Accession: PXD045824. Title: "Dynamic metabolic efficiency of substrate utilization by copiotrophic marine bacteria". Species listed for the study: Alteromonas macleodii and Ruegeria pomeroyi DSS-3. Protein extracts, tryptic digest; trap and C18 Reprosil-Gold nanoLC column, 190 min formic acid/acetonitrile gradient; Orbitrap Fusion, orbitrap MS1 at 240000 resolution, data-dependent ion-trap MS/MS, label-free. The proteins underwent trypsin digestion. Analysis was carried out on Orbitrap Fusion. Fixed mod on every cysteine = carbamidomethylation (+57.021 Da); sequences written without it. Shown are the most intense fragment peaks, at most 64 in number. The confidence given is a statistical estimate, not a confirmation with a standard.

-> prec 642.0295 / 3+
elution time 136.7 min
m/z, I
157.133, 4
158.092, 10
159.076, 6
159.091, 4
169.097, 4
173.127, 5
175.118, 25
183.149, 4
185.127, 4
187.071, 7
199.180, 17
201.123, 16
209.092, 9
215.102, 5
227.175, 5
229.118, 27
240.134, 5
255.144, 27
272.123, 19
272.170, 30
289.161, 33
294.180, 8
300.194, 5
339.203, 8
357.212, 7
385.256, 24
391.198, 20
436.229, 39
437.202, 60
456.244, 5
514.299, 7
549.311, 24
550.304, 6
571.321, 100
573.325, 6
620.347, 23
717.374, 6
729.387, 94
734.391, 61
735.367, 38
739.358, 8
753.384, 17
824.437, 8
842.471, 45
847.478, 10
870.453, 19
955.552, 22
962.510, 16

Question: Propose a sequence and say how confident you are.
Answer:
1. VDGIEGVSLVLLSAGEIPR | 99%

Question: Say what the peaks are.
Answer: 571.32: y(5), 729.39: y(7), 842.47: y(8), 272.17: y(2), 255.14: y(2)-NH3, 175.12: y(1), 385.26: y(3), 955.55: y(9), 870.45: b(9), 272.12: b(3), 199.18: internal LL-CO, 201.12: internal SL, 158.09: y(1)-NH3, 739.36: b(8)-H2O, 514.30: y(4), 187.07: internal EG, 357.21: internal GVSL, 159.08: internal SA, 173.13: internal SL-CO, 215.10: b(2), 227.18: internal LL